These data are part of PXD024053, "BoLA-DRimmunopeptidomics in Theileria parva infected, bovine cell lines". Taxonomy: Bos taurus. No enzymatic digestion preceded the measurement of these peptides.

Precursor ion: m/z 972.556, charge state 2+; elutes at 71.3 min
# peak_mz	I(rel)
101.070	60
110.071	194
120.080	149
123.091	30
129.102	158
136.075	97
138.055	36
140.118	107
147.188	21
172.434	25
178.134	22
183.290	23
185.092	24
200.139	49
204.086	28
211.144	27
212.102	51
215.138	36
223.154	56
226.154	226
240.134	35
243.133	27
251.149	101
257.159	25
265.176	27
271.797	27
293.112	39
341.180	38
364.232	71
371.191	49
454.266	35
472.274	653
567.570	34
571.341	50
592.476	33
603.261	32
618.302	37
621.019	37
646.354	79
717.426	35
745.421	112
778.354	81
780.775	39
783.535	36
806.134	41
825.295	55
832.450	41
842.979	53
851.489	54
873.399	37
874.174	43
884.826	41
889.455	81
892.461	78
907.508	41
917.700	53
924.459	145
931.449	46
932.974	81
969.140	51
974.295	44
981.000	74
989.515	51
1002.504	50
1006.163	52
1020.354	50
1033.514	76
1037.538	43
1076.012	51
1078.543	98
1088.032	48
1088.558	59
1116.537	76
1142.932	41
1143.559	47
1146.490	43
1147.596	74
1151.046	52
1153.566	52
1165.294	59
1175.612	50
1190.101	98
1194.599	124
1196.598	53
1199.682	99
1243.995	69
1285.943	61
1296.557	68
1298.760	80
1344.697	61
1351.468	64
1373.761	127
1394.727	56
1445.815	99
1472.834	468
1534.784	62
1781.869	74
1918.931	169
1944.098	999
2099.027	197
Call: IEQKFVSISDLLVPKDL, probability 99%
Explained intensity: 41%; Bond coverage: 9 of 16; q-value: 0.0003; Measured neutral mass: 1943.097 Da
Explained peaks: 472.274 -> y4 | 571.341 -> y5 | 1199.682 -> y11 | 1298.760 -> y12 | 1445.815 -> y13 | 851.489 -> y15^2+ | 243.133 -> b2 | 371.191 -> b3 | 646.354 -> b5 | 745.421 -> b6 | 832.450 -> b7 | 1147.596 -> b10 | 1373.761 -> b12 | 1472.834 -> b13 | 454.266 -> y4-H2O | 842.979 -> y15-NH3^2+ | 215.138 -> a2 | 717.426 -> a6 | 1944.098 -> precursor | 341.180 -> internal PKD | 101.070 -> imm. Q | 120.080 -> imm. F